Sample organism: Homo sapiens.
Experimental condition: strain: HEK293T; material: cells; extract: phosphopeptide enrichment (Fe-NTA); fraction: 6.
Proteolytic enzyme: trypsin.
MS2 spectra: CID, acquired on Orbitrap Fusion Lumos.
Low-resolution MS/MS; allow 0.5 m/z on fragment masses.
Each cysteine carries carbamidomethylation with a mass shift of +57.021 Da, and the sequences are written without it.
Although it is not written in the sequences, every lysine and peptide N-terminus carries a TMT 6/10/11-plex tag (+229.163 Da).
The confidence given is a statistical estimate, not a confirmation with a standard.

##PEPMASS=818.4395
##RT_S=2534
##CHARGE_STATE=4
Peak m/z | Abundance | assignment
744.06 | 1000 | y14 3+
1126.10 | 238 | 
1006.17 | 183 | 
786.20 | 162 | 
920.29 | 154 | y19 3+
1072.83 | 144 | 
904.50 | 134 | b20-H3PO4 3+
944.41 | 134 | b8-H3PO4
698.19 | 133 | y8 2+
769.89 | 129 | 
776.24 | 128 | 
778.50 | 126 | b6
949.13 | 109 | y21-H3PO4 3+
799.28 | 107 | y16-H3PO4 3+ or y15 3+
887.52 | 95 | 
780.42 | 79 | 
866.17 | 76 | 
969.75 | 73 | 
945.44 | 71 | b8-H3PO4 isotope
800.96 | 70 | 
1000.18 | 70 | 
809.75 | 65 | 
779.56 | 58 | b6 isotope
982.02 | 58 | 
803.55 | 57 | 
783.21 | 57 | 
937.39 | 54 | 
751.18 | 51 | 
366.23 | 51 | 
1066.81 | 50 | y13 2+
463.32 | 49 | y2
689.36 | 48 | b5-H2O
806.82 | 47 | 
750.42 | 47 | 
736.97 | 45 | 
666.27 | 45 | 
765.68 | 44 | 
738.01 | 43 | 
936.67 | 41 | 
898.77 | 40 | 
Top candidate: VSPPPAPS[+79.9663]PPKAPDTNKEDDSK
Match confidence: fair
Close rivals: VSPPPAPSPPKAPDT[+79.9663]NKEDDSK, speculative
Protein's organism: Homo sapiens
Measured neutral mass: 3269.729 Da